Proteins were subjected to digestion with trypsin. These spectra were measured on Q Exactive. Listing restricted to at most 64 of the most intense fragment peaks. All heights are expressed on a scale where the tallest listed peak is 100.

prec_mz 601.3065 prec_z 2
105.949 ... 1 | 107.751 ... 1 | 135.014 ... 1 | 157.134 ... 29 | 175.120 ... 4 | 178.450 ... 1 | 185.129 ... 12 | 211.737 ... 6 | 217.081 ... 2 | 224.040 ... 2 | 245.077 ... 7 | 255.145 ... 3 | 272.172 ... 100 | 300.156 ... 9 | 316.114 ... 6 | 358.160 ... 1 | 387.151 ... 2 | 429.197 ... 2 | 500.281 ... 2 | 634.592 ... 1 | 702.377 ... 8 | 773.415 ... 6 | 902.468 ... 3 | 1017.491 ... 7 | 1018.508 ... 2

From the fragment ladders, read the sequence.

The uncharged mass of the precursor at m/z 601.3065 (2+) is 1200.598 Da.

Series: y; read from: C-terminus; start: water plus a proton (19.018):
y1 175.120: +156.102 = R
y2 272.172: +97.052 = P
y4 500.281: +228.109 = a gap consistent with D + L/I, or E + V, or M + P
y6 702.377: +202.096 = a gap consistent with A + M, or C + V, or T + T
y7 773.415: +71.038 = A
y8 902.468: +129.053 = E
y9 1017.491: +115.023 = D
The last y ion falls 184.11 short of MH+, which corresponds to a gap consistent with A + L/I

Series: b; read from: N-terminus; start: a proton (1.007):
b2 185.129: +184.122 = a gap consistent with A + L/I
b3 300.156: +115.027 = D
b4 429.197: +129.041 = E

What the steps support is [184.122]DEA[202.096][228.109]PR; they leave the rest open.

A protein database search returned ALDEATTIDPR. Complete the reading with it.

- AL: calculated 184.121, observed 184.122
- TT: calculated 202.095, observed 202.096
- ID: calculated 228.111, observed 228.109
The peptide's calculated mass is 1200.599 Da.

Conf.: very high
Peak assignments: 272.172 y2; 157.134 a2; 185.129 b2; 300.156 b3; 702.377 y6; 245.077 internal DE; 1017.491 y9; 773.415 y7; 316.114 internal DEA; 175.120 y1; 902.468 y8; 255.145 y2-NH3; 217.081 internal DE-CO; 500.281 y4; 429.197 b4; 358.160 internal LDE